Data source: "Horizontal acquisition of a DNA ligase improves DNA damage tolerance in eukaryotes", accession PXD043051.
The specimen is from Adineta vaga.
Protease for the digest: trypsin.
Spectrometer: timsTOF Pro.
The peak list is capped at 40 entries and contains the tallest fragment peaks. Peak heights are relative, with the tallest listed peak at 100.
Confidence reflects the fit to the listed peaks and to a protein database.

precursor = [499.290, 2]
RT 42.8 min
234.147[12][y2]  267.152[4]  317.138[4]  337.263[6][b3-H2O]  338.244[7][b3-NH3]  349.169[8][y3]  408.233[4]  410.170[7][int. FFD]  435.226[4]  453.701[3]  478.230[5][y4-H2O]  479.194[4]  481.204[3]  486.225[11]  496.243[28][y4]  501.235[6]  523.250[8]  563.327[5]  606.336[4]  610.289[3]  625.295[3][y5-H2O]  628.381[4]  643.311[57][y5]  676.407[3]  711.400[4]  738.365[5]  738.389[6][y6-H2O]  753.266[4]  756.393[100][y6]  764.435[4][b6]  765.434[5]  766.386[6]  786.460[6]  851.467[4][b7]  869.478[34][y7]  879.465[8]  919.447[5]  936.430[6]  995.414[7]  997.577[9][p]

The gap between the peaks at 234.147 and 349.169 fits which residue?
The step is 115.022; aspartate (D) has residue mass 115.027 and matches it.

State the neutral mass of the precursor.
The neutral mass is 996.565 Da, from (m/z − 1.00728) × 2.

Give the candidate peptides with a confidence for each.
- KILFFDSK (prob. 0.99)